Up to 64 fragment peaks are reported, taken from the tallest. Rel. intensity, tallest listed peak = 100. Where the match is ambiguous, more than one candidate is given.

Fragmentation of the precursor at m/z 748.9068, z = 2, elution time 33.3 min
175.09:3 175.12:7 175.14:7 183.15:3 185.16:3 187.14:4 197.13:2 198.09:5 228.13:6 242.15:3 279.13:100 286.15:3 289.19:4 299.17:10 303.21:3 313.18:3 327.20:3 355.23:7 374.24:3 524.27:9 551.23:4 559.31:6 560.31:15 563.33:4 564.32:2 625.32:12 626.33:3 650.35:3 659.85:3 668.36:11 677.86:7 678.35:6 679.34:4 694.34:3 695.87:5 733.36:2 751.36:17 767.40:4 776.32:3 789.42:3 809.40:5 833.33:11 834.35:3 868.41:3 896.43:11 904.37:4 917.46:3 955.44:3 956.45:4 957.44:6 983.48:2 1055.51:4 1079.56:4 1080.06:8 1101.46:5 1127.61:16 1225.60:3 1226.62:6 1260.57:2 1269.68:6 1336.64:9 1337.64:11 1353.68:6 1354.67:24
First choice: VQAAPLQSAVDELR
Reliability: 0.90
Mods: none
Molecular formula: C64H109N19O22
Precursor mass error: -0.3 ppm
Intensity explained: 11%
Source protein: Optic atrophy 3 protein isoform X3 (OPA3, A0A8U0N4W7)
Position in protein: 140-153
Residues the ladder does not order: V1-Q2, P5-L6, S8-L13
Interpreted peaks: y(1) 175.12, b(2) 228.13, b(3) 299.17, y(12)-H2O++ 626.33, y(7) 789.42, y(8) 917.46, y(10) 1127.61, y(12) 1269.68
Probable second peptide in the scan: ERPELAASEGGSYSMDFLQR [z=3] - b(2) 286.15, y(4) 563.33, y(5) 678.35, b(7) 767.40, y(6) 809.40, y(7) 896.43, b(9) 983.48

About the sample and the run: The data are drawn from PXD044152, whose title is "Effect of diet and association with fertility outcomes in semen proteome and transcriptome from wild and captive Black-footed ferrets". Species of origin: Mustela nigripes. Protein digestion was performed with trypsin.